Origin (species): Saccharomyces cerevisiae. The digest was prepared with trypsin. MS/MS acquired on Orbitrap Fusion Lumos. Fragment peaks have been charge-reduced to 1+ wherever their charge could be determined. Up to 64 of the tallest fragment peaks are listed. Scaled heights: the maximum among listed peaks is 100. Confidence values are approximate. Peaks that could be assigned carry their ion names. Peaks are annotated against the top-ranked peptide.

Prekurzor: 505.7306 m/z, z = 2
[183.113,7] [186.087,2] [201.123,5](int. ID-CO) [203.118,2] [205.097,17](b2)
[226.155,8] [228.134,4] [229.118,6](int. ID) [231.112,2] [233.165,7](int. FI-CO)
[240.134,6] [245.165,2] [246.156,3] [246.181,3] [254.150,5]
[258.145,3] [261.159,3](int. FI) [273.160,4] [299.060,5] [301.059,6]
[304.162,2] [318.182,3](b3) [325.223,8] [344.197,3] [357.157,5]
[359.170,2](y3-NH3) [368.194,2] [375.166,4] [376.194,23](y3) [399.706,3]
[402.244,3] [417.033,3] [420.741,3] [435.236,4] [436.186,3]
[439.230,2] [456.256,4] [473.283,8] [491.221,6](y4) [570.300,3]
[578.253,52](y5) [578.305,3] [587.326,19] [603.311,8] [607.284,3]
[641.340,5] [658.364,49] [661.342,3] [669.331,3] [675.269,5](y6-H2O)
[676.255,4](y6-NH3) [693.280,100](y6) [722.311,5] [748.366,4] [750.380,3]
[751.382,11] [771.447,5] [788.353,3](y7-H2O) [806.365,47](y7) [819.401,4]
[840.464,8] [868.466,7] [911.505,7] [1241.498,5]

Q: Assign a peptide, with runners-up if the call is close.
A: GFIDSDSNR - 0.99

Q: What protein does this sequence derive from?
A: ARF guanine-nucleotide exchange factor 1 (GEA1, P47102), residues 567 to 575.

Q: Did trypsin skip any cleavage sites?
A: None were missed.